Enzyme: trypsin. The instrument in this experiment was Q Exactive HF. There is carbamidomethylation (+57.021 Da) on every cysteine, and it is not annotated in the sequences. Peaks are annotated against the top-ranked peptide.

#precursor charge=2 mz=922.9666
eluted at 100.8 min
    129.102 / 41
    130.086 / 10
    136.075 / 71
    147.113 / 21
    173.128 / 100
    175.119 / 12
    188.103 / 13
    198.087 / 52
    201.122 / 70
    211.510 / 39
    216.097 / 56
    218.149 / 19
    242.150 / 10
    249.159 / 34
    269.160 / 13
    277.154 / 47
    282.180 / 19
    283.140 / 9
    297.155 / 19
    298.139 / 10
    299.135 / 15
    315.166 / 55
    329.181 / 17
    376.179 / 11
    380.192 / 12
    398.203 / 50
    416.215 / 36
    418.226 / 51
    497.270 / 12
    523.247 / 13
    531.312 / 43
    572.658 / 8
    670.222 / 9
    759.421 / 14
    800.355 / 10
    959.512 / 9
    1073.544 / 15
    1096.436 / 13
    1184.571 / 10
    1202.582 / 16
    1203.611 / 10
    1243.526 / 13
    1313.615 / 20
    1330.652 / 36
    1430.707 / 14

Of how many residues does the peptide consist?
17 residues long.

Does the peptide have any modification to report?
None.

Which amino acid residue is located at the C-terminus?
The residue is lysine (K).

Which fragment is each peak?
173.128 -> a2, 201.122 -> b2, 216.097 -> int(NT), 315.166 -> b3, 198.087 -> int(NT-H2O), 418.226 -> y4, 398.203 -> b4-H2O, 531.312 -> y5, 129.102 -> y1-H2O, 416.215 -> b4, 1330.652 -> y12, 147.113 -> y1, 1313.615 -> y12-NH3, 218.149 -> y2, 297.155 -> b3-H2O, 329.181 -> y3-H2O, 1202.582 -> y11, 1073.544 -> y10, 759.421 -> y7, 188.103 -> int(NT-CO), 497.270 -> b5-H2O, 1184.571 -> y11-H2O, 298.139 -> b3-NH3, 130.086 -> y1-NH3, 959.512 -> y9

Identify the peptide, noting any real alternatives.
TVNTVQENAEDILAEAK
Reliability: very strong

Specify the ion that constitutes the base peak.
It is a2 at m/z 173.128: the first 2 residues (TV), charge 1+, minus CO.

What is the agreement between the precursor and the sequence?
The calculated value is m/z 922.9654, and the resulting error is +1.3 ppm.

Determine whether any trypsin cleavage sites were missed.
No site was missed.